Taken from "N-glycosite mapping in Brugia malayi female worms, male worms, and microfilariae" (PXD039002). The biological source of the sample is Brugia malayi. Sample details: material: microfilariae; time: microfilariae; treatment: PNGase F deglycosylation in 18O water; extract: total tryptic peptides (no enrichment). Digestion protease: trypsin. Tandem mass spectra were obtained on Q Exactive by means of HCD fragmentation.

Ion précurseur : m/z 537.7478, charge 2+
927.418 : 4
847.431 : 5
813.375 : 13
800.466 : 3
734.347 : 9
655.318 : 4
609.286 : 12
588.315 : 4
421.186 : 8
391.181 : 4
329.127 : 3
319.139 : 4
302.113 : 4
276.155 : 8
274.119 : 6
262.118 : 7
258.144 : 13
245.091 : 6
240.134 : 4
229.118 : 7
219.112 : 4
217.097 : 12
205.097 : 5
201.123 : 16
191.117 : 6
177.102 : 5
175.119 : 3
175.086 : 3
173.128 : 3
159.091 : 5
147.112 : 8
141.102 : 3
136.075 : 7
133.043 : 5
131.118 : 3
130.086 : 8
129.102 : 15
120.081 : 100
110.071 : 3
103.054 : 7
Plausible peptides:
- FNGFAFDEK [very strong]
PTMs: none | Precursor error: -0.7 ppm | Matched intensity: 65% | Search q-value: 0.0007 | Precursor neutral mass: 1073.481 Da
Ion assignments: 120.081 = Imm-F; 129.102 = y1-H2O; 813.375 = y7; 258.144 = y2-H2O; 609.286 = y5; 147.112 = y1; 130.086 = y1-NH3; 276.155 = y2; 262.118 = b2; 245.091 = b2-NH3; 191.117 = internal FA-CO; 177.102 = internal GF-CO; 205.097 = internal GF; 302.113 = b3-NH3; 391.181 = y3; 927.418 = y8; 319.139 = b3; 219.112 = internal FA